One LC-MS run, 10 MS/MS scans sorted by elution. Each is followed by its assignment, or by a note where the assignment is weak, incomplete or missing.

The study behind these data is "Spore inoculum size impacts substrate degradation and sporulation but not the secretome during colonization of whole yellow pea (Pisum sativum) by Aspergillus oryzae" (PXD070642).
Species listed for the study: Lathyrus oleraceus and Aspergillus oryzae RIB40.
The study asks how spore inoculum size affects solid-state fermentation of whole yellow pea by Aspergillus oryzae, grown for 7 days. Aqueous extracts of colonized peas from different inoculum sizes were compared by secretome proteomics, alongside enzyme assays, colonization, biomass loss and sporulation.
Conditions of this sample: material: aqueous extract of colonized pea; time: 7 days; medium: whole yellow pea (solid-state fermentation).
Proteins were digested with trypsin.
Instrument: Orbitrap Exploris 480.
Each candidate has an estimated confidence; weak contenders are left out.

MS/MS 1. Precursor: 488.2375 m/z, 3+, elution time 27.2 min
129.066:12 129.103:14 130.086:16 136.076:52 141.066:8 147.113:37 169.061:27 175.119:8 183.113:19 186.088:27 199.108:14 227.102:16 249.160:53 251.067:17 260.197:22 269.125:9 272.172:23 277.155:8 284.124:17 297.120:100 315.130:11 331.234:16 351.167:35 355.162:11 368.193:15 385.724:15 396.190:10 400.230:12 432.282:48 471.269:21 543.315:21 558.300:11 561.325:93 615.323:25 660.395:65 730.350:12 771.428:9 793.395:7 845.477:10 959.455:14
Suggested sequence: YIPEGATDGSAQPR with an M+1 precursor - very strong
Molecular formula: C62H96N18O23 | Share of listed intensity explained: 28% | Cleavages seen: 9 of 13 | Protein: Probable beta-glucosidase A (bglA, Q2UUD6) | Protein positions: 733-746 | Organism: Aspergillus oryzae | Observed mass: 1461.691 Da (M+1 peak)
Fragment annotation:
249.16: a_2+
136.08: imm. Y
615.32: y_6+
272.17: y_2+
471.27: y_4+
284.12: PEG internal
959.46: y_10+
730.35: y_7+
400.23: y_3+
558.30: y_5+
355.16: PEGA internal
277.16: b_2+
175.12: y_1+

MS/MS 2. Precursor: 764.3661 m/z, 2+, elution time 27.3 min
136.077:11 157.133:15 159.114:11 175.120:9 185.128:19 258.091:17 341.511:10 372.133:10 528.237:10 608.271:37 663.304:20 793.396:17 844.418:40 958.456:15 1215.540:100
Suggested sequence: ALQPC(+57.02)NPNC(+57.02)VQAR - strong
Molecular formula: C61H102N22O20S2 | Share of listed intensity explained: 77% | Cleavages seen: 5 of 12 | Protein: Extracellular metalloproteinase NpI (NpI, Q2U1G7) | Protein positions: 572-584 | Organism: Aspergillus oryzae | Observed mass: 1526.718 Da
Fragment annotation:
1215.54: y_10+
844.42: y_7+
608.27: y_10++
185.13: b_2+
258.09: PC(+57.02) internal
958.46: y_8+
157.13: a_2+
372.13: PC(+57.02)N internal
175.12: y_1+

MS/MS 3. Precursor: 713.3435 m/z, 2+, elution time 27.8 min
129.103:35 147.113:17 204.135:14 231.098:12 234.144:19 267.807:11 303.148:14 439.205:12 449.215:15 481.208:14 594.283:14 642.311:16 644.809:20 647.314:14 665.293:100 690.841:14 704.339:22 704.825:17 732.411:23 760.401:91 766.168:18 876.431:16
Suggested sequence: YREPTIPSSC(+57.02)SK with an M+1 precursor - very strong
Molecular formula: C60H97N17O21S | Share of listed intensity explained: 65% | Cleavages seen: 6 of 11 | Protein: DNA, SC011 (AO090011000343, Q2U0Q6) | Protein positions: 150-161 | Organism: Aspergillus oryzae | Observed mass: 1424.672 Da (M+1 peak)
Fragment annotation:
665.29: y_6+
760.40: b_6+
129.10: y_1-H2O+
704.34: p-NH3++
234.14: y_2+
147.11: y_1+
449.22: b_3+
481.21: y_4+
647.31: b_5+
303.15: b_2-NH3+

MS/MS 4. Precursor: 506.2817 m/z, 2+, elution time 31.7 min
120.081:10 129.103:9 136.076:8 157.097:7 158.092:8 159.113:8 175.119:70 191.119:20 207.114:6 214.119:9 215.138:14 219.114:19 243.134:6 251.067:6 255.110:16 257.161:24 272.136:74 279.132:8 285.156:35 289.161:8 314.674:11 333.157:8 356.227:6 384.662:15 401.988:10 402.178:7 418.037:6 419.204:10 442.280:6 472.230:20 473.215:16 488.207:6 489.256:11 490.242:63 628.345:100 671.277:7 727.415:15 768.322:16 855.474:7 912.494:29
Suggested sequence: VGGAVPENLR - very strong
Molecular formula: C43H74N14O14 | Share of listed intensity explained: 44% | Cleavages seen: 6 of 9 | Protein: Acid phosphatase (AO090011000300, Q2U0U6) | Protein positions: 267-276 | Organism: Aspergillus oryzae | Observed mass: 1010.549 Da
Fragment annotation:
628.35: y_5+
175.12: y_1+
285.16: b_4+
912.49: y_9+
257.16: a_4+
727.42: y_6+
314.67: y_5++
129.10: a_2+
214.12: b_3+
158.09: y_1-NH3+
855.47: y_8+
157.10: b_2+

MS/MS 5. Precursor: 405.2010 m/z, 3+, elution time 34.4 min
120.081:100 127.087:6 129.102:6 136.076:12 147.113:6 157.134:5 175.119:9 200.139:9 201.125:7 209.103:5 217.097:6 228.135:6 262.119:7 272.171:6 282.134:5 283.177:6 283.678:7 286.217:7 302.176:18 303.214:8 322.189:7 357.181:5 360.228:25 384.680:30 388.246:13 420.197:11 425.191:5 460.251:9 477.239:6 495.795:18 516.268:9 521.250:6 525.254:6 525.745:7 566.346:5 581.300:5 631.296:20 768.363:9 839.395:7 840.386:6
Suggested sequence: FNLAHDGHFR - very strong
Molecular formula: C55H76N18O14 | Share of listed intensity explained: 52% | Cleavages seen: 7 of 9 | Protein: DNA, SC111 (AO090701000579, Q2U842) | Protein positions: 138-147 | Organism: Aspergillus oryzae | Observed mass: 1212.581 Da
Fragment annotation:
120.08: imm. F
384.68: y_6++
631.30: y_5+
420.20: y_7++
200.14: NL-CO internal
768.36: y_6+
516.27: y_4+
175.12: y_1+
839.40: y_7+
322.19: y_2+
262.12: b_2+
228.14: NL internal
525.25: y_9-NH3++
209.10: AH internal

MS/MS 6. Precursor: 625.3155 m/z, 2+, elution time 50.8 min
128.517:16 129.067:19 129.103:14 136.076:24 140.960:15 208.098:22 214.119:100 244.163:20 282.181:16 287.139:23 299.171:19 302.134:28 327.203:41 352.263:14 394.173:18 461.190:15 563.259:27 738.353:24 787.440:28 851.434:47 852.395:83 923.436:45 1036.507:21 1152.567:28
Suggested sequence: VNIAPDFVSC(+57.02)K - strong
Molecular formula: C55H88N14O17S | Share of listed intensity explained: 50% | Cleavages seen: 4 of 10 | Protein: Dipeptidase (AO090023000428, Q2UHJ0) | Protein positions: 261-271 | Organism: Aspergillus oryzae | Observed mass: 1248.616 Da
Fragment annotation:
214.12: b_2+
852.40: y_7+
923.44: y_8+
327.20: b_3+
1036.51: y_9+
299.17: NIA internal
394.17: y_3+
282.18: IAP internal
129.10: y_1-H2O+

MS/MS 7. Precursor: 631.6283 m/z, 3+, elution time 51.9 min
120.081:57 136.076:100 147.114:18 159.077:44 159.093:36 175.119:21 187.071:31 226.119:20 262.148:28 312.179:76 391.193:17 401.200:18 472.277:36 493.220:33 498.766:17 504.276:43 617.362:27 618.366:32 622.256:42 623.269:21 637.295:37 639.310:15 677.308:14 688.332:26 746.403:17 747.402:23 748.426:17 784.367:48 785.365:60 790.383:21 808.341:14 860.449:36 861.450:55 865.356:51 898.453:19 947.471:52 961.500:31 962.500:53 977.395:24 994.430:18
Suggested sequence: IHEQEFIQGWETC(+57.02)GR with an M+3 precursor - very strong
Molecular formula: C82H120N24O26S | Share of listed intensity explained: 30% | Cleavages seen: 7 of 14 | Protein: DNA, SC113 (AO090120000416, Q2U618) | Protein positions: 479-493 | Organism: Aspergillus oryzae | Observed mass: 1891.863 Da (M+3 peak)
Fragment annotation:
785.37: b_6+ isotope
120.08: imm. F
865.36: y_7+
784.37: b_6+
622.26: y_5+
637.30: b_5+
159.09: imm. W
493.22: y_4+
175.12: y_1+
808.34: y_6+

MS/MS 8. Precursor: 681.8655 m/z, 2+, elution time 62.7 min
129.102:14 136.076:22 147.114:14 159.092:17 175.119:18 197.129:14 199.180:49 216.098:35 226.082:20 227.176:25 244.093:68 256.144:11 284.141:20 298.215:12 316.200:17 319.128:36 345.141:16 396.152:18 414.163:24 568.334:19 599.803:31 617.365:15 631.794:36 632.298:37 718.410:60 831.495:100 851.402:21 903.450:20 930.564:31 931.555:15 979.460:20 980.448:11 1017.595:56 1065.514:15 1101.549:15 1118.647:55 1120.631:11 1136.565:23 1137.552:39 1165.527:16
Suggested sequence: NETSVLTTVLER with an M+1 precursor - very strong
Molecular formula: C57H100N16O22 | Share of listed intensity explained: 45% | Cleavages seen: 7 of 11 | Protein: Pyruvate decarboxylase (AO090124000047, Q2U768) | Protein positions: 202-213 | Organism: Aspergillus oryzae | Observed mass: 1361.716 Da (M+1 peak)
Fragment annotation:
831.50: y_7+
244.09: b_2+
718.41: y_6+
1017.60: y_9+
1118.65: y_10+
216.10: a_2+
930.56: y_8+
414.16: b_4-H2O+
226.08: b_2-H2O+
175.12: y_1+
345.14: b_3+
617.37: y_5+

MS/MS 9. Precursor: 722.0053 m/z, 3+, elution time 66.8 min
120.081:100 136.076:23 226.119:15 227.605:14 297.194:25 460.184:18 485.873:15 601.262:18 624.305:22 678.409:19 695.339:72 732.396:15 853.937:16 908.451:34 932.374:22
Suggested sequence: FSDYNSAFPAGVNVAATW(+3.99)DK - very weak
Observed mass: 2162.994 Da
Fragment annotation:
120.08: imm. F
695.34: y_6+
908.45: y_8+
136.08: imm. Y
932.37: b_8+
624.31: y_5+
226.12: PAG internal

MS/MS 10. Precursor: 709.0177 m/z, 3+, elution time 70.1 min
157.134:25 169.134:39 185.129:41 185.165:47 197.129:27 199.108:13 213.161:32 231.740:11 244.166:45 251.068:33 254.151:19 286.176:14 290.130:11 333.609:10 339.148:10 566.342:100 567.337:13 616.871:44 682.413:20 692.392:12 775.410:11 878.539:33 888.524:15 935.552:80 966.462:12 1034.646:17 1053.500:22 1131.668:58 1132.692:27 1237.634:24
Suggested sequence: LVMWEDIALSADNAHDVPK with an M+1 precursor - strong
Molecular formula: C94H146N24O30S | Share of listed intensity explained: 21% | Cleavages seen: 5 of 18 | Protein: Beta-hexosaminidase (AO090005000639, Q2URY6) | Protein positions: 394-412 | Organism: Aspergillus oryzae | Observed mass: 2124.031 Da (M+1 peak)
Fragment annotation:
185.17: a_2+
244.17: y_2+
213.16: b_2+
1237.63: y_12+
1053.50: y_10+
966.46: y_9+